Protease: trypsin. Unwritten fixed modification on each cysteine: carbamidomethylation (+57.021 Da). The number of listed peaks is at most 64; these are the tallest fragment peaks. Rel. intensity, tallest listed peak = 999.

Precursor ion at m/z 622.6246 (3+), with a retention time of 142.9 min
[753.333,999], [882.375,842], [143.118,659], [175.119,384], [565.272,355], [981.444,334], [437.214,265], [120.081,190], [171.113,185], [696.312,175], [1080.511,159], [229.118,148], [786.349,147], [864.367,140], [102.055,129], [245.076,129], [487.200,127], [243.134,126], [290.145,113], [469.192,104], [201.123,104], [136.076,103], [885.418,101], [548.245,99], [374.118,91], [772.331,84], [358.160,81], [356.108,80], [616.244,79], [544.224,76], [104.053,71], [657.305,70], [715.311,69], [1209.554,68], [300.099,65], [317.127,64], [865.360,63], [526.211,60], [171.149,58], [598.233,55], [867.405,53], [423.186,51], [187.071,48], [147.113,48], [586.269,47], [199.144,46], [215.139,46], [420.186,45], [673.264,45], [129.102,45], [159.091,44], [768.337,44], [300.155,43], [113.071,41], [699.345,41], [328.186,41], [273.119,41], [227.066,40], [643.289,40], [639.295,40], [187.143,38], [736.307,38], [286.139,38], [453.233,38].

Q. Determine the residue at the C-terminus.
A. R (arginine).

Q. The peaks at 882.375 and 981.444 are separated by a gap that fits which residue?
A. Taking the difference yields 99.069, in agreement with valine (V), residue mass 99.068.

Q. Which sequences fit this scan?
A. GIEDELEVVEGMQFDR
Probability: 99%
Other possibilities: nothing close

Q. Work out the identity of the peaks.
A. 102.055 [E immonium], 104.053 [M immonium], 120.081 [F immonium], 143.118 [a2], 171.113 [b2], 171.149 [internal VV-CO], 175.119 [y1], 187.071 [internal EG], 199.144 [internal VV], 201.123 [internal EV-CO], 215.139 [internal IE-CO], 227.066 [internal ED-H2O], 229.118 [internal EV], 243.134 [internal IE], 245.076 [internal ED], 273.119 [y2-NH3], 286.139 [internal VEG], 290.145 [y2], 300.155 [b3], 317.127 [internal GMQ], 328.186 [internal EVV], 356.108 [internal EDE-H2O], 358.160 [internal IED], 374.118 [internal EDE], 420.186 [y3-NH3], 437.214 [y3], 487.200 [internal IEDE], 526.211 [b5-H2O], 544.224 [b5], 548.245 [y4-NH3], 565.272 [y4], 639.295 [b6-H2O], 657.305 [b6], 696.312 [y5], 736.307 [y6-NH3], 753.333 [y6], 768.337 [b7-H2O], 786.349 [b7], 864.367 [y7-H2O], 867.405 [b8-H2O], 882.375 [y7], 885.418 [b8], 981.444 [y8], 1080.511 [y9], 1209.554 [y10]

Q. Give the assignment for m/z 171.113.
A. That's b2 at m/z 171.113, in other words the first 2 residues (GI), charge 1+.

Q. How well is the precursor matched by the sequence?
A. We calculate m/z 622.6244, so the error is +0.4 ppm.